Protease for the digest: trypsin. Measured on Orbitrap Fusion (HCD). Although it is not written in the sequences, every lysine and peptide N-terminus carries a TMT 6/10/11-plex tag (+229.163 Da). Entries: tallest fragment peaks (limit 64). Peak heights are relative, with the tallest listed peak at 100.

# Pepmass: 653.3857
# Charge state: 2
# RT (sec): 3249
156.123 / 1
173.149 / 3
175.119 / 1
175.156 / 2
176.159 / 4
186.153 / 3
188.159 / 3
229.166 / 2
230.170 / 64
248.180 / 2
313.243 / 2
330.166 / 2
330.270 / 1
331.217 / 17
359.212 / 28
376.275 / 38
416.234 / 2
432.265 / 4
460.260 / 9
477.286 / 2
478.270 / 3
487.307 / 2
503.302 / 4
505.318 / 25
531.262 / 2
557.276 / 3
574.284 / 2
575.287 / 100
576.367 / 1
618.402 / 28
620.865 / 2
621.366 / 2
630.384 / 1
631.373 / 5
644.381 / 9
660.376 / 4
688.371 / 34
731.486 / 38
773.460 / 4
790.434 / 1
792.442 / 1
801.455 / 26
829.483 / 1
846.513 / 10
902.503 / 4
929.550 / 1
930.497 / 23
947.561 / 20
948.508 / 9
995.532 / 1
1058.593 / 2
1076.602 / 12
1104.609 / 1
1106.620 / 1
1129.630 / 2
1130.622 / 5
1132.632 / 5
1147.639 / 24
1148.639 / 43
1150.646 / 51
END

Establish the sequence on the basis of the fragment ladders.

Precursor m/z 653.3857, charge 2+, neutral mass 1304.757 Da.

y-ion ladder, read starting at the C-terminus, from H2O plus a proton (19.018):
y1 376.275: +357.257 = K(+229.16)
y2 505.318: +129.043 = E
y3 618.402: +113.084 = L/I
y4 731.486: +113.084 = L/I
y5 846.513: +115.027 = D
y6 947.561: +101.048 = T
Step from the final y ion to the whole peptide (MH+): 358.20 = E with the terminal +229.16

b ions: N-terminus first, starting mass one proton (1.007):
b1 359.212: +358.205 = E with the terminal +229.16
b2 460.260: +101.048 = T
b3 575.287: +115.027 = D
b4 688.371: +113.084 = L/I
b5 801.455: +113.084 = L/I
b6 930.497: +129.042 = E
From: last b ion; to: whole peptide (MH+ - H2O); difference: 357.26 = K(+229.16)

Answer: the peptide is ETDILEK, with calculated mass 1304.759 Da. The ladders do not distinguish L from I.

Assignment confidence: high, 99%
Peak annotations: tag ion (230.170); TDI internal (330.166); a1 (331.217); b1 (359.212); y1 (376.275); a2 (432.265); b2 (460.260); y2-18 (487.307); y2 (505.318); b3-18 (557.276); b3 (575.287); y3 (618.402); p-18(2+) (644.381); a4 (660.376); b4 (688.371); y4 (731.486); a5 (773.460); b5 (801.455); y5-17 (829.483); y5 (846.513); a6 (902.503); y6-18 (929.550); b6 (930.497); y6 (947.561)